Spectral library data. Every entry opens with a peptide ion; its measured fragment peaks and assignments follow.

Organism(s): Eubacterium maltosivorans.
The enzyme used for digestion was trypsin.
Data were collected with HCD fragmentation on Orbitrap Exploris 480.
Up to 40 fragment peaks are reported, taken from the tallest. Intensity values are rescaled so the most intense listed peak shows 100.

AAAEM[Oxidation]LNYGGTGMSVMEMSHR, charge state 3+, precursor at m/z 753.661
{104.053, 20} imm(M)
{115.086, 41} a2
{129.102, 15}
{143.081, 62} b2
{169.097, 29}
{175.119, 24} y1
{201.086, 38} int. AE
{214.118, 41} b3
{250.120, 14}
{272.126, 13}
{277.085, 12} int. EM[Oxidation]
{315.165, 14} a4
{343.160, 21} b4
{348.121, 16} int. AEM[Oxidation]
{395.674, 16} y6 2+
{399.208, 30} y3
{474.212, 13}
{530.245, 35} y4
{659.291, 64} y5
{661.782, 18} y12 2+
{690.296, 34} y13 2+
{698.299, 20}
{698.790, 26}
{771.831, 39} y14 2+
{772.815, 12}
{779.825, 18}
{780.338, 14}
{790.329, 100} y6
{828.849, 33} y15 2+
{885.388, 31} y16 2+
{885.902, 15}
{889.397, 35} y7
{893.387, 14}
{959.417, 27} y8-NH3
{976.431, 74} y8
{1011.474, 19}
{1023.931, 13}
{1107.485, 13} y9
{1164.489, 19} y10
{1379.585, 22} y13
How sure: 99%

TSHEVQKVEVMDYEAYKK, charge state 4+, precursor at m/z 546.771
{102.055, 33} imm(E)
{104.053, 25} imm(M)
{110.071, 11} imm(H)
{129.102, 69} y1-H2O
{130.086, 7} y1-NH3
{136.075, 100} imm(Y)
{147.113, 11} y1
{161.091, 8} a2
{201.123, 15} int. EV-CO
{229.118, 15} int. EV
{247.075, 6} int. MD
{255.157, 9} y4 2+
{275.208, 16} y2
{292.165, 11} int. YK
{310.673, 9} y5-H2O 2+
{326.146, 10} b3
{401.210, 15} y6 2+
{438.270, 18} y3
{455.176, 14}
{455.248, 6}
{499.751, 9} y16 4+
{500.003, 9} y16 4+ iso1
{509.307, 57} y4
{510.754, 6} b9-H2O 2+
{519.763, 23} b9 2+
{554.255, 18} b5
{555.300, 10}
{569.297, 23} b10 2+
{598.290, 14}
{620.342, 12} y5-H2O
{629.294, 8} y10-H2O 2+
{634.818, 7} b11 2+
{638.354, 31} y5
{665.996, 9} y16 3+
{682.314, 20} b6
{692.331, 45} b12 2+
{801.408, 16} y6
{810.406, 6} b7
{916.439, 20} y7
{1047.480, 13} y8
How sure: 99%

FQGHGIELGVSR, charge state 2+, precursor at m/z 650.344
{101.978, 13}
{106.069, 12}
{120.080, 55} imm(F)
{147.113, 27}
{165.102, 17}
{175.117, 14} y1
{196.679, 12}
{225.556, 13}
{258.144, 14}
{442.221, 17}
{470.218, 17} b4
{484.267, 50} y9 2+
{495.262, 22}
{512.780, 53} y10 2+
{531.325, 24} y5
{568.300, 24} y11-NH3 2+
{576.804, 18} y11 2+
{632.826, 28}
{641.333, 30} precursor-H2O 2+
{660.361, 37} y6
{773.438, 23} y7
{825.496, 33}
{826.478, 26}
{830.471, 100} y8
{924.568, 35}
{995.655, 23}
{1023.613, 18}
{1024.313, 14}
{1024.545, 68} y10
{1153.694, 15}
{1220.263, 11}
How sure: 99%